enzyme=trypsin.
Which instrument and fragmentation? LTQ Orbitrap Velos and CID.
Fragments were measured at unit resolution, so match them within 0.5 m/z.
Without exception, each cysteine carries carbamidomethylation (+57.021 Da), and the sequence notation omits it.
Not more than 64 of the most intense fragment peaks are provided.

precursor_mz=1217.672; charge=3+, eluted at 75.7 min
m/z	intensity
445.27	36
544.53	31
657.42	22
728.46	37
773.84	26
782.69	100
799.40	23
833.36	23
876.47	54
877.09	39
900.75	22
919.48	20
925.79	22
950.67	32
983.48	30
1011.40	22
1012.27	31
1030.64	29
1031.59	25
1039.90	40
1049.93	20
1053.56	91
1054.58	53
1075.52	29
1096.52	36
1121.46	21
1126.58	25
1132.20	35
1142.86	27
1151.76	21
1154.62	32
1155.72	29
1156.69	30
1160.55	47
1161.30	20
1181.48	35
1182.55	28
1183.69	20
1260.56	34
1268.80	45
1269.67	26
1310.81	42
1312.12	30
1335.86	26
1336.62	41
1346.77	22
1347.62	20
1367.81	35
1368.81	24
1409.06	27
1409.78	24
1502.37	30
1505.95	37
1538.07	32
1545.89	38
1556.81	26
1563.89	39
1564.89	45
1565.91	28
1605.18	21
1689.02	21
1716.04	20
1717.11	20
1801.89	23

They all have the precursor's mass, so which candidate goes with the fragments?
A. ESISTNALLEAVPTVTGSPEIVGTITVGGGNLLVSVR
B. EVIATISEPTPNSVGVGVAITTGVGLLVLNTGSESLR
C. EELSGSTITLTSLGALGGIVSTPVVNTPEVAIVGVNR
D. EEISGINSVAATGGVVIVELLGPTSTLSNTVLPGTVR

C, i.e. EELSGSTITLTSLGALGGIVSTPVVNTPEVAIVGVNR.

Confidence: 0.90
Assigned peaks: 445.27 -> y4+ | 544.53 -> y5+ | 657.42 -> y6+ | 728.46 -> y7+ | 782.69 -> y15++ | 799.40 -> b8-H2O+ | 876.47 -> y17++ | 950.67 -> b20++ | 1011.40 -> y20++ | 1030.64 -> y21-H2O++ | 1039.90 -> y21++ | 1053.56 -> y10+ | 1054.58 -> y10+ 13C | 1096.52 -> y22++ | 1142.86 -> b24++ | 1154.62 -> y11+ | 1160.55 -> y24++ | 1260.56 -> y26++ | 1268.80 -> y12+ | 1269.67 -> y12+ 13C | 1310.81 -> y27++ | 1367.81 -> y13+ | 1368.81 -> y13+ 13C | 1409.06 -> y29-H2O++ | 1563.89 -> y15+ | 1564.89 -> y15+ 13C